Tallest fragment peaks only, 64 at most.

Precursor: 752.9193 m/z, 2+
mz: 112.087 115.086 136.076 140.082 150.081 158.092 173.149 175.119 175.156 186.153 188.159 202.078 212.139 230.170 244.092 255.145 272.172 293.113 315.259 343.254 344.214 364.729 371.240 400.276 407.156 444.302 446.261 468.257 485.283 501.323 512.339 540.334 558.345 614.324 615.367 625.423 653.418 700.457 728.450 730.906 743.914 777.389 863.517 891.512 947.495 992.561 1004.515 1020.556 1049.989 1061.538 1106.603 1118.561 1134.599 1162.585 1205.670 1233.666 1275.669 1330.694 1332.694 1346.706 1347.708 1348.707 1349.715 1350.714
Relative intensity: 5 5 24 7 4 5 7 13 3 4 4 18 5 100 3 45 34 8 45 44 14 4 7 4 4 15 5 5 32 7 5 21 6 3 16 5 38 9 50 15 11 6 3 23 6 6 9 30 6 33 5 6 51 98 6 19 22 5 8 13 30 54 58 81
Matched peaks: 175.12 is y1; 272.17 is y2; 371.24 is y3; 485.28 is y4; 614.32 is y5; 777.39 is y6; 947.50 is y8; 1004.52 is y9; 1061.54 is y10; 1162.59 is y11; 343.25 is b1; 444.30 is b2; 501.32 is b3; 558.35 is b4; 615.37 is b5; 728.45 is b6; 891.51 is b7; 1020.56 is b8; 1134.60 is b9; 1233.67 is b10; 158.09 is y1-NH3; 255.15 is y2-NH3; 468.26 is y4-NH3; 540.33 is b4-H2O; 315.26 is a1; 700.46 is a6; 863.52 is a7; 992.56 is a8; 1106.60 is a9; 1205.67 is a10; 743.91 is precursor-H2O²⁺; 244.09 is EN internal; 293.11 is YE internal; 407.16 is YEN internal; 112.09 is imm. R-NH3; 136.08 is imm. Y; 230.17 is intact tag
Peptide call: (tmt)-ITGGGLYENVPR - 0.99
Mods: a TMT 6/10/11-plex tag on the N-terminus; Calculated mass: 1503.8248 Da; Backbone bonds with an ion: 11 of 11; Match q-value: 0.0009; Measured neutral mass: 1503.824 Da; Order not shown by the fragments: none

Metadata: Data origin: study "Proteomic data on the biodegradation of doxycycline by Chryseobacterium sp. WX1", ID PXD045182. Species of origin: Chryseobacterium sp. P567. Conditions of this sample: strain: WX1; material: cells; time: 24 h; medium: doxycycline degradation medium. The protease used was trypsin. MS instrument: Orbitrap Exploris 480 | fragmentation: HCD.